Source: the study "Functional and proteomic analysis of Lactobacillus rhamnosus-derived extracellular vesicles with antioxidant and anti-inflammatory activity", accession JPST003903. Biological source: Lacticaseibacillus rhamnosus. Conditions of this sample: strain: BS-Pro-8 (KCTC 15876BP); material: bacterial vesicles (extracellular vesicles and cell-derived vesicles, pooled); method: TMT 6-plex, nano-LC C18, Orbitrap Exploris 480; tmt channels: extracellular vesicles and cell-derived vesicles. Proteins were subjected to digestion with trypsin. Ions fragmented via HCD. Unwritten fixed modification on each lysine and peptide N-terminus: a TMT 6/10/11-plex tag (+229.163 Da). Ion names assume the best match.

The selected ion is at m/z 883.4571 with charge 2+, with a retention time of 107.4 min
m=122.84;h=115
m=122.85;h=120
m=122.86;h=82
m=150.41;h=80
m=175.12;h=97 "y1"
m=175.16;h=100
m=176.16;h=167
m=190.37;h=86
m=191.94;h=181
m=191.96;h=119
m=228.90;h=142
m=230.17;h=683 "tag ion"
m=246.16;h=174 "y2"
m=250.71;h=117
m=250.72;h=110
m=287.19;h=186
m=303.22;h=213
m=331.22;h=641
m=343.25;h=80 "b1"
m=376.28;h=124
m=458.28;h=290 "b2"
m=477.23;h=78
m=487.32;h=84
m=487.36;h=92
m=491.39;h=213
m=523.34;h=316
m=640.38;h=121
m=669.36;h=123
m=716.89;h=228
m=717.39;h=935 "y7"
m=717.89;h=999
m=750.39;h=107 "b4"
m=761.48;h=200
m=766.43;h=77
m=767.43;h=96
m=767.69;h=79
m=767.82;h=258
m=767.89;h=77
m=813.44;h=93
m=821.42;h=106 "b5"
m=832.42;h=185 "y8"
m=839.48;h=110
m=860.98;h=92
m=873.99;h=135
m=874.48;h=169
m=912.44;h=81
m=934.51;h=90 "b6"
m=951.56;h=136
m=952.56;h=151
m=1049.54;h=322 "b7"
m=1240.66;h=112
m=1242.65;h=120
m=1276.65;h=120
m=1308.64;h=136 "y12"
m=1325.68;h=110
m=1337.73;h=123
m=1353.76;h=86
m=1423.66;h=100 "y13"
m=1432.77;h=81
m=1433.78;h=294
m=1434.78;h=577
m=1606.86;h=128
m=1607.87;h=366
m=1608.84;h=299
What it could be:
1) IDYEAIN[Deamidated]GLATEAR | 90%
Formula: C74[13C]4H125N18[15N]O27 | Calculated mass: 1764.9097 Da | Precursor error: -5.7 ppm | Observed mass: 1764.900 Da | Order not shown by the fragments: Y3-E4, G8-E12